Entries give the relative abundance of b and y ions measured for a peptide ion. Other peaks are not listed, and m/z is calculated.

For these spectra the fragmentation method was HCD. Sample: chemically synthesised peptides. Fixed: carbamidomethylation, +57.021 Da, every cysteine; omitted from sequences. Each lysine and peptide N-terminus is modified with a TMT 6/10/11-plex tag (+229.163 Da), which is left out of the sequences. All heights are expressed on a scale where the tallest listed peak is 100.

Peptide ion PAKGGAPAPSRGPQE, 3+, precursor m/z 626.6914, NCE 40
373.172 16 y3
378.263 29 b3^2+
385.693 6 y7^2+
398.260 15 b2
406.773 9 b4^2+
430.193 11 y4
435.284 58 b5^2+
470.803 91 b6^2+
519.329 19 b7^2+
554.848 100 b8^2+
586.294 6 y5
646.890 20 b10^2+
673.326 5 y6
740.907 25 y13^2+
770.379 48 y7
776.426 17 y14^2+
841.416 16 y8
869.561 8 b5
938.469 74 y9
940.598 9 b6
1009.506 9 y10
1108.688 5 b8
1123.549 30 y12

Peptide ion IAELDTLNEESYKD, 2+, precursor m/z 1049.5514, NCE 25
343.254 40 b1
414.291 16 b2
491.303 16 y2
543.334 30 b3
654.366 8 y3
656.418 19 b4
741.398 23 y4
771.445 75 b5
870.441 14 y5
872.493 13 b6
983.033 100 b13^2+
985.577 22 b7
999.483 12 y6
1099.620 9 b8
1113.526 26 y7
1226.610 7 y8
1228.662 11 b9
1327.658 39 y9
1357.705 13 b10
1442.685 11 y10
1555.769 8 y11
1684.812 4 y12
1755.849 9 y13

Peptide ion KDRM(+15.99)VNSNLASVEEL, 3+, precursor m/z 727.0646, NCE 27
132.102 38 y1
261.145 17 y2
294.218 1 b1^2+
351.731 9 b2^2+
390.187 15 y3
489.255 4 y4
552.834 4 b5^2+
576.288 4 y5
587.428 2 b1
609.855 4 b6^2+
653.371 2 b7^2+
702.455 4 b2
710.393 22 b8^2+
766.935 40 b9^2+
802.453 84 b10^2+
845.969 100 b11^2+
895.503 55 b12^2+
960.025 83 b13^2+
1024.546 27 b14^2+

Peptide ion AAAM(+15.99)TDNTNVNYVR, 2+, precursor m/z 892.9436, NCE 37
175.119 73 y1
274.187 10 y2
301.207 100 b1
372.244 95 b2
437.251 14 y3
443.282 74 b3
551.294 16 y4
590.317 12 b4
650.362 10 y5
691.365 4 b5
764.405 20 y6
806.392 11 b6
865.453 11 y7
920.435 8 b7
979.496 96 y8
1021.482 3 b8
1094.522 60 y9
1135.525 5 b9
1195.570 28 y10
1234.594 4 b10
1342.606 1 y11
1348.636 2 b11
1413.643 2 y12
1484.680 2 y13

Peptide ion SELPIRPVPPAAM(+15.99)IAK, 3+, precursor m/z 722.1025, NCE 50
317.202 25 b1
354.220 2 y4^2+
376.276 28 y1
446.245 100 b2
447.313 29 y2
463.287 13 b6^2+
511.813 3 b7^2+
559.329 94 b3
560.397 8 y3
561.348 5 b8^2+
609.874 4 b9^2+
656.382 16 b4
658.400 5 b10^2+
693.919 7 b11^2+
729.438 6 b12^2+
769.466 16 b5
925.567 3 b6
1022.620 1 b7
1121.688 2 b8
1386.831 2 b11
1457.868 1 b12
1789.024 1 b15

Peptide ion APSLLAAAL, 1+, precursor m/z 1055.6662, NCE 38
203.139 2 y2
301.207 100 b1
398.260 8 b2
485.292 49 b3
598.376 76 b4
711.460 61 b5
755.466 1 y8
782.497 46 b6
853.534 20 b7
924.572 6 b8

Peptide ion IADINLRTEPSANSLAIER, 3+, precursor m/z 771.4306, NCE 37
175.119 82 y1
304.162 10 y2
343.254 29 b1
414.291 14 b2
417.246 6 y3
488.283 12 y4
513.319 10 b7^2+
529.318 96 b3
563.843 4 b8^2+
601.367 9 y5
628.364 30 b9^2+
642.402 25 b4
688.399 9 y6
720.406 11 b11^2+
722.381 2 y13^2+
755.925 19 b12^2+
756.445 58 b5
778.923 6 y14^2+
802.442 9 y7
812.946 26 b13^2+
835.945 3 y15^2+
856.462 40 b14^2+
869.529 14 b6
873.479 12 y8
892.487 60 y16^2+
913.004 17 b15^2+
948.523 18 b16^2+
950.000 5 y17^2+
960.511 16 y9
985.519 18 y18^2+
1005.065 3 b17^2+
1057.564 100 y10
1069.586 15 b18^2+
1186.606 14 y11
1255.721 3 b9
1287.654 30 y12

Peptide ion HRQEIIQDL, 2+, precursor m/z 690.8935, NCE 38
132.102 11 y1
247.129 7 y2
367.229 6 b1
375.187 5 y3
390.719 92 b4^2+
447.261 48 b5^2+
503.803 40 b6^2+
523.330 5 b2
567.833 53 b7^2+
625.346 100 b8^2+
651.389 2 b3
780.431 19 b4
893.515 18 b5
1006.600 16 b6
1014.558 4 y8
1134.658 3 b7
1249.685 2 b8

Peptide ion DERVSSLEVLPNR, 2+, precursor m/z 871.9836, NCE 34
175.119 15 y1
345.197 10 b1
386.215 9 y3
474.240 3 b2
499.299 3 y4
573.304 7 b8^2+
598.367 8 y5
622.838 7 b9^2+
630.341 3 b3
635.367 19 y11^2+
679.380 6 b10^2+
699.889 100 y12^2+
784.928 3 b12^2+
1014.558 3 y9
1113.626 5 y10
1145.600 6 b8
1244.668 5 b9

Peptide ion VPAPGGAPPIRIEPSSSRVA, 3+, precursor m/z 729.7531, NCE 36
189.123 2 y2
329.239 60 b1
352.190 1 y7^2+
426.291 2 b2
432.257 2 y4
497.328 8 b3
621.880 3 b11^2+
703.373 22 y7
704.899 9 y13^2+
708.424 7 b6
742.943 6 b13^2+
768.928 2 y15^2+
779.461 11 b7
797.439 5 y16^2+
832.416 3 y8
845.965 15 y17^2+
881.484 4 y18^2+
922.017 6 b17^2+
930.010 100 y19^2+
945.500 3 y9

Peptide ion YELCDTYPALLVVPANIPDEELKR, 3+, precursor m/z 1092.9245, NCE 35
175.119 4 y1
323.234 1 y3^2+
387.755 2 y4^2+
393.234 4 b1
452.277 8 y5^2+
522.276 9 b2
532.377 2 y2
558.317 9 y7^2+
614.859 1 y8^2+
635.360 11 b3
645.461 4 y3
707.399 1 y10^2+
755.925 31 y11^2+
774.503 5 y4
795.391 8 b4
805.459 8 y12^2+
854.993 1 y13^2+
903.546 19 y5
910.418 26 b5
1011.465 43 b6
1018.573 2 y6
1052.122 1 y17^2+
1115.626 34 y7
1174.529 85 b7
1228.710 4 y8
1271.582 2 b8
1342.619 25 b9
1413.790 7 y10
1455.703 14 b10
1510.843 100 y11
1568.787 8 b11
1609.911 18 y12
1667.855 5 b12
1708.979 7 y13
1766.924 2 b13
1822.064 4 y14

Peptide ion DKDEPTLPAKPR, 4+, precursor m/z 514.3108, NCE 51
175.119 28 y1
272.172 26 y2
345.197 25 b1
350.737 1 y4^2+
351.731 6 b2^2+
399.263 11 y5^2+
409.245 100 b3^2+
455.805 2 y6^2+
473.766 42 b4^2+
522.292 11 b5^2+
554.856 3 y8^2+
572.816 8 b6^2+
629.430 2 y3
700.467 4 y4
702.455 1 b2
797.519 32 y5
817.482 6 b3
910.604 4 y6
946.525 3 b4
1011.651 3 y7
1108.704 6 y8

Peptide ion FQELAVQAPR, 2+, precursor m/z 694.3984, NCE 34
175.119 32 y1
272.172 41 y2
343.209 21 y3
377.239 74 b1
471.267 14 y4
505.297 38 b2
570.336 15 y5
634.340 71 b3
641.373 29 y6
747.424 50 b4
754.457 57 y7
818.461 100 b5
883.500 38 y8
917.529 57 b6
1011.558 61 y9
1045.588 53 b7
1116.625 45 b8